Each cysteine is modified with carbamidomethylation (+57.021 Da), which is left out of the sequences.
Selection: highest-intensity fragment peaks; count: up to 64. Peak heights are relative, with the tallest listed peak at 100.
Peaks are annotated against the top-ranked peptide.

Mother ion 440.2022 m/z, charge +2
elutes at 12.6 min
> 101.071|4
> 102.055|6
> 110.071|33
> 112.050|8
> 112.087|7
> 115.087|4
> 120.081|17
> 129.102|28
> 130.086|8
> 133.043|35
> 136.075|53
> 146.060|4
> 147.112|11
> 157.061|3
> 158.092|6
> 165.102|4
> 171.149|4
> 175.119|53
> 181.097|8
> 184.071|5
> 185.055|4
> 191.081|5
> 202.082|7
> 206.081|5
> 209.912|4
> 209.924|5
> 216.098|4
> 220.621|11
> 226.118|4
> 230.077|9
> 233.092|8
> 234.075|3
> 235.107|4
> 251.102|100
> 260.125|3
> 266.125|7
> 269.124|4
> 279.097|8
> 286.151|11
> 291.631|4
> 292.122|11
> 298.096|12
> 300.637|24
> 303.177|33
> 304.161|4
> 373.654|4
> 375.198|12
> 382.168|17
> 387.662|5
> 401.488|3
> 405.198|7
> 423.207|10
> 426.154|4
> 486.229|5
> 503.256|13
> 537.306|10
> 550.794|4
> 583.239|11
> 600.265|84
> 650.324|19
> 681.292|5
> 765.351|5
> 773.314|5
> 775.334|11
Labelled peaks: 101.071 = imm. Q, 102.055 = imm. E, 112.087 = imm. R-NH3, 120.081 = imm. F, 158.092 = y1-NH3, 175.119 = y1, 202.082 = a2, 230.077 = b2, 286.151 = y2-H2O, 304.161 = y2, 375.198 = y3, 486.229 = y4-NH3, 503.256 = y4, 650.324 = y5, 765.351 = y6
Candidates, best first: {"NDFQAER": "99%"}
Modified residues: none; Error: +1.8 ppm; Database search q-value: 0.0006; Measured neutral mass: 878.390 Da

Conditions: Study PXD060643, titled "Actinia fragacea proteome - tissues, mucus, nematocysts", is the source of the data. The sample originates from Actinia fragacea. The proteins underwent trypsin digestion. The instrument used was Q Exactive HF.